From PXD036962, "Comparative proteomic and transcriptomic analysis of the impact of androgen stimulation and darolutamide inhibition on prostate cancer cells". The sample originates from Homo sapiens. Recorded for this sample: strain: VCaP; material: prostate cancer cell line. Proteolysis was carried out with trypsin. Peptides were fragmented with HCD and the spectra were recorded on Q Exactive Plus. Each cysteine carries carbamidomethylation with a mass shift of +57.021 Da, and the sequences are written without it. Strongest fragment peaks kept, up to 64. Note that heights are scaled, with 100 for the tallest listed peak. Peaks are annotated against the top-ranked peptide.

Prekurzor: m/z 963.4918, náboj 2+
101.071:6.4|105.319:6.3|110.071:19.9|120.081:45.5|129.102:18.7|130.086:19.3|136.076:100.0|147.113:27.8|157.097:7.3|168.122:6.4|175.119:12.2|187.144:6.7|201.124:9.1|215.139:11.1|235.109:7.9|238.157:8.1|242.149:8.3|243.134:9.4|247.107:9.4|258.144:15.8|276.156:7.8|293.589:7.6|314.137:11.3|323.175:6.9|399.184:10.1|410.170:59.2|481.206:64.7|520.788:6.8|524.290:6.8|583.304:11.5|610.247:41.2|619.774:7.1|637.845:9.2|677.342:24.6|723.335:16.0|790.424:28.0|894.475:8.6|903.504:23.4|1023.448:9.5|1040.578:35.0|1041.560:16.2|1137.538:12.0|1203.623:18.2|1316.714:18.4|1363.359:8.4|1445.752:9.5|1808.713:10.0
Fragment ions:
110.07: Imm-H
120.08: Imm-F
129.10: y1-H2O
130.09: y1-NH3
136.08: Imm-Y
147.11: y1
201.12: IS internal
215.14: EL-CO internal
235.11: YA internal
243.13: EL internal
247.11: b2
258.14: y2-H2O
276.16: y2
410.17: b3
481.21: b4
520.79: y9²⁺
610.25: b5
677.34: y6
723.34: b6
790.42: y7
903.50: y8
1023.45: b8
1040.58: y9
1203.62: y10
1316.71: y11
1445.75: y12
Candidate: [Formyl]-AFYAELYHIISSNLEK, 90%
PTMs: formylation on the N-terminus
Calculated mass: 1924.9571 Da
Bonds covered: 11 of 15
Organism: Homo sapiens
Observed mass: 1924.969 Da
Order not fixed by the main ion series: A1-F2, S11-L14